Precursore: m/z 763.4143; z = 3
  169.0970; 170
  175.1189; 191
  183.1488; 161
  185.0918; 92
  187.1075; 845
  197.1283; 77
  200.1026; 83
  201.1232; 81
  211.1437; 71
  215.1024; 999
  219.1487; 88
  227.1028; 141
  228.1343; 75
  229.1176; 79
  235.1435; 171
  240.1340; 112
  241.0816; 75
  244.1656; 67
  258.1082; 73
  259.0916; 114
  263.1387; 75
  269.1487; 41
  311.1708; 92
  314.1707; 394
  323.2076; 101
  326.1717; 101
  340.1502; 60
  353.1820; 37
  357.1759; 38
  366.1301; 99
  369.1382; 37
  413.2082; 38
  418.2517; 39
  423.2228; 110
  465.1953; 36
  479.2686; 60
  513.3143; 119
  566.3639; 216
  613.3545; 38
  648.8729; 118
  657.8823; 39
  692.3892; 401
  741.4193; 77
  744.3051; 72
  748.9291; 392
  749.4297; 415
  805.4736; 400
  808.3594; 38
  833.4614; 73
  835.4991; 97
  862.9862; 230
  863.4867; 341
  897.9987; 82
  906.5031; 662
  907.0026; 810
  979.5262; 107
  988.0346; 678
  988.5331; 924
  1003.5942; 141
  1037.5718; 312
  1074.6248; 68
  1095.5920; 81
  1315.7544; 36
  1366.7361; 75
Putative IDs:
1. DVVYSDILSAINSELRPAGLR | near certain
Precursor mass error: +1.7 ppm; From protein: Transcriptional regulator, LacI family (SPOA0252, Q5LKX7); Protein positions: 82-102; Species: Ruegeria pomeroyi
Peak labels: 169.0970 -> int. PA; 175.1189 -> y1; 187.1075 -> a2; 201.1232 -> int. LS; 215.1024 -> b2; 228.1343 -> int. IN; 229.1176 -> int. DI; 235.1435 -> int. VY-CO; 263.1387 -> int. VY; 314.1707 -> b3; 366.1301 -> int. YSD; 465.1953 -> int. VYSD; 513.3143 -> y5; 613.3545 -> y11++; 648.8729 -> y12++; 692.3892 -> y13++; 748.9291 -> y14++; 749.4297 -> y14++ iso1; 805.4736 -> y15++; 862.9862 -> y16++; 863.4867 -> y16++ iso1; 906.5031 -> y17++; 907.0026 -> y17++ iso1; 979.5262 -> y18-NH3++; 988.0346 -> y18++; 988.5331 -> y18++ iso1; 1037.5718 -> y19++; 1095.5920 -> y10-NH3; 1366.7361 -> y13-NH3

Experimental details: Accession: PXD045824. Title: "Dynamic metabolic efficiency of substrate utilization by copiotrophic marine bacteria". The study's record names Alteromonas macleodii and Ruegeria pomeroyi DSS-3. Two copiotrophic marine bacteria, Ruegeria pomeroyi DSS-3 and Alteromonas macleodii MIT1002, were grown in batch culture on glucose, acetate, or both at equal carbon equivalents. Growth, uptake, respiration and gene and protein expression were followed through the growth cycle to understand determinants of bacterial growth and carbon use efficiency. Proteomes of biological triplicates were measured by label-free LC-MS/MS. Conditions of this sample: strain: DSS-3; material: cells; medium: acetate. The protease here was trypsin. The data come from Orbitrap Fusion.